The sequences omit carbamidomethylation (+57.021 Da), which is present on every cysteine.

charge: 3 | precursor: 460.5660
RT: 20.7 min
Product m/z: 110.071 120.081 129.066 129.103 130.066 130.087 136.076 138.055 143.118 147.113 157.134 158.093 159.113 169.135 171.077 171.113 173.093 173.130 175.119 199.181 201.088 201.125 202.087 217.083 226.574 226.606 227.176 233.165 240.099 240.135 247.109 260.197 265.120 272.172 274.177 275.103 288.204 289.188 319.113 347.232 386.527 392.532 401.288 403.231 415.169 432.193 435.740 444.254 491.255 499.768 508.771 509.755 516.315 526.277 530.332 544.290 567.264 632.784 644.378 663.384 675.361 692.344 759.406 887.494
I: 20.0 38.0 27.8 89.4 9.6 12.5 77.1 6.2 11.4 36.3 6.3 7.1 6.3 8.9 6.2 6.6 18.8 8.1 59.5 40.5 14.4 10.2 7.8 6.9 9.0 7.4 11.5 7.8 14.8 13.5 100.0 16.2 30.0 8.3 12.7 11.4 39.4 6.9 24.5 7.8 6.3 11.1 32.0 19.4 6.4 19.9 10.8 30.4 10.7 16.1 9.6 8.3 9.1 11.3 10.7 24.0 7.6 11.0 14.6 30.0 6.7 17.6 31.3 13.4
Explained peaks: 175.12 is y1; 288.20 is y2; 401.29 is y3; 530.33 is y4; 644.38 is y5; 759.41 is y6; 887.49 is y7; 444.25 is y7++; 508.77 is y8++; 544.29 is y9++; 158.09 is y1-NH3; 435.74 is y7-NH3++; 499.77 is y8-H2O++; 275.10 is b2-H2O; 265.12 is a2; 136.08 is imm. Y
Candidate peptides:
1) EYAEKDNELIR: 99%
Molecular formula: C59H94N16O22
Share of listed intensity explained: 34%
Bond coverage: 9 of 10
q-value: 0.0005
Observed mass: 1378.676 Da

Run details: Species of origin: Arabidopsis thaliana. The study asks how state transitions affect thylakoid protein turnover in Arabidopsis. In vivo 15N labelling was used to measure turnover rates in wild type Col-0 and in stn7-1 and tap38-1 knockout mutants, which are locked in State I and State II respectively. Only two wild-type runs, at labelling time points T0 and T1, are present here. Sample conditions: strain: Col-0; genotype: wild type; treatment: 15N metabolic labelling. The proteins had been digested by trypsin. Fragment spectra were generated by HCD and measured on Orbitrap Exploris 240.